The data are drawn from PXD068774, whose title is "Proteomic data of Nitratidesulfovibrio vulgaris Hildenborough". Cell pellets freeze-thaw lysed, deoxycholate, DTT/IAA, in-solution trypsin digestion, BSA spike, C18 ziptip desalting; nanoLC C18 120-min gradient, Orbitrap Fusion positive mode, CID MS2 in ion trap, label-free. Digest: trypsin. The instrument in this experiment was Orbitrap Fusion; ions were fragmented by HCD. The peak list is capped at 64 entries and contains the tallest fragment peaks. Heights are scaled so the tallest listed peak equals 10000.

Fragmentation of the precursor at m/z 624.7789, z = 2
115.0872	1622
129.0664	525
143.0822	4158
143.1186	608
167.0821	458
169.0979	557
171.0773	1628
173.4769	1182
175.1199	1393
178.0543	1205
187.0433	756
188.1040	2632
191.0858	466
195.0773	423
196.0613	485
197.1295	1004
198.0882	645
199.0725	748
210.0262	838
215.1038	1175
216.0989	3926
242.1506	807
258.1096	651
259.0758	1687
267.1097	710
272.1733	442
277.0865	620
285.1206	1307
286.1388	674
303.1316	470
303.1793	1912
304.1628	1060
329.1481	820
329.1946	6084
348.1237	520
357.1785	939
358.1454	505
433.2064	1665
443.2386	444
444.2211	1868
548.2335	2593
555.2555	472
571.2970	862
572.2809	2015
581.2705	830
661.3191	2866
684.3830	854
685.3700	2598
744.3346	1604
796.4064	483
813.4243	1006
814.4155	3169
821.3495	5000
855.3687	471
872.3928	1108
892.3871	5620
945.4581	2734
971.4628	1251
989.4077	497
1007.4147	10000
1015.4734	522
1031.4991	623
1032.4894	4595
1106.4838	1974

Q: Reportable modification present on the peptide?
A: Yes. To report: carbamidomethylation on C6.

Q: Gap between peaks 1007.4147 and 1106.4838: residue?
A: The spacing of 99.0691 matches valine (V), whose residue mass is 99.0684.

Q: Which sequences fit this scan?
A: AAVDAC(+57.02)IDEER - 99%

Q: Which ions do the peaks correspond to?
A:
115.0872 → a2+
143.0822 → b2+
175.1199 → y1+
242.1506 → b3+
286.1388 → internal AVD
304.1628 → y2+
357.1785 → b4+
433.2064 → y3+
548.2335 → y4+
661.3191 → y5+
821.3495 → y6+
892.3871 → y7+
989.4077 → y8-H2O+
1007.4147 → y8+
1106.4838 → y9+
Probably co-isolated: NTSMEIQNGPR [z=2] - b2+ 216.0989, y2+ 272.1733, b3+ 303.1316, y3+ 329.1946, y4+ 443.2386, y5+ 571.2970, y6+ 684.3830, y7+ 813.4243, y9+ 1031.4991